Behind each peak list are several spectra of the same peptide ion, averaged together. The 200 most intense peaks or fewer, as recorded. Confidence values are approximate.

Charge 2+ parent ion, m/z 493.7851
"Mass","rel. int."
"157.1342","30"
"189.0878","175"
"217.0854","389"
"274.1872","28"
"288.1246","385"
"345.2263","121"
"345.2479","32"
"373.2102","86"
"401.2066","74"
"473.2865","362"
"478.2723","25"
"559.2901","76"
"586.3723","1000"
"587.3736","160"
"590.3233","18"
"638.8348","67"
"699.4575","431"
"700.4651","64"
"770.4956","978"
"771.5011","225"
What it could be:
  SEAILQAVR [99%]
Residues the ladder does not order: S1-E2, V8-R9
Ions assigned:
a2	189.0878
b2	217.0854
y2	274.1872
b3	288.1246
y3	345.2263
a4	373.2102
b4	401.2066
y4	473.2865
y5	586.3723
y5 M+1	587.3736
y6	699.4575
y6 M+1	700.4651
y7	770.4956
y7 M+1	771.5011

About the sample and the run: The sample was sourced from Zea mays. The data were collected using CID fragmentation.